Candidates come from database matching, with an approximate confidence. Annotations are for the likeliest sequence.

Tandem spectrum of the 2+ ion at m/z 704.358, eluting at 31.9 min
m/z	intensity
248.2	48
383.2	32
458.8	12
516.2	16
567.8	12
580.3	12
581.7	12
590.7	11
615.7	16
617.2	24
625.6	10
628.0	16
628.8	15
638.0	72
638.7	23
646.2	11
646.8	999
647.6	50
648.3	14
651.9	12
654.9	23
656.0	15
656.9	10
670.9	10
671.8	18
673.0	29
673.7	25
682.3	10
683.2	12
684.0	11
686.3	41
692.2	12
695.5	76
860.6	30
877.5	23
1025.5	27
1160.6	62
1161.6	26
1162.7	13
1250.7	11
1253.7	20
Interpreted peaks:
383.2 → y3+
877.5 → y7+
1025.5 → b7+
860.6 → y7-NH3+
695.5 → parent-H2O++
Leading candidate: (+229.16)-DSVTYTEHAR (good, 90%)
Mods: a TMT 6/10/11-plex tag on the N-terminus; Molecular formula: C57[13C]4H95N16[15N]O21; Bond coverage: 2 of 9; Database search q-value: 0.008; Protein's organism: Paratrimastix pyriformis; Order taken from the database: D1-V3, T4-E7, H8-R10

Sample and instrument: The sample originates from Paratrimastix pyriformis. Experimental condition: material: cells; tmt channels: differential centrifugation subcellular fractions (LOPIT). Digestion of the proteins employed trypsin. Spectra from Orbitrap Fusion, fragmentation method CID. Fragment tolerance: 0.5 m/z.